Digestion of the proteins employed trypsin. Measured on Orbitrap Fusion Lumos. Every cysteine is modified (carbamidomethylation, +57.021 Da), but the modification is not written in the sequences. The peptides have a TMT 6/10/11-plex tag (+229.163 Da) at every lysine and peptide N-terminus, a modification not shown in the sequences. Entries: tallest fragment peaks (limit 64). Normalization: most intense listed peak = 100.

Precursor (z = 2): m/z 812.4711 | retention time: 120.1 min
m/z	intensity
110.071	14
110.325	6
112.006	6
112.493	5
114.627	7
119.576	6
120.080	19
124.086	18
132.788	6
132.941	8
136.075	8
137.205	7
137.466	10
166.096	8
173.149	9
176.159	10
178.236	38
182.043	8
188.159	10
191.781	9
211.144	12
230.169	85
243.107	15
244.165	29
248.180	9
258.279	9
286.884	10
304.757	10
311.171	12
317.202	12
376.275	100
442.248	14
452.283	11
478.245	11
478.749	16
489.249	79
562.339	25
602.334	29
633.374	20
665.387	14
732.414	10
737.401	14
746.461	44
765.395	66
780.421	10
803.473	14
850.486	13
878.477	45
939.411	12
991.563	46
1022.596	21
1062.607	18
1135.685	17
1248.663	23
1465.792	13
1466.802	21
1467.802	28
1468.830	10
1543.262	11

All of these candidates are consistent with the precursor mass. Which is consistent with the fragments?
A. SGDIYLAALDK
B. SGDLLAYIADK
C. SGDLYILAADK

Best fit: C
In terms of matched b and y ions, the counts are 10 for A, 9 for B and 14 for C.

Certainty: high
Fragment ions:
376.275	y1
230.169	whole tag
489.249	b3
765.395	b5
991.563	b7
878.477	b6
746.461	y5
602.334	b4
562.339	y3
1248.663	b10
1022.596	y7
633.374	y4
1062.607	b8
1135.685	y8
737.401	a5
803.473	prec-H2O++
850.486	a6
317.202	b1
136.075	immonium Y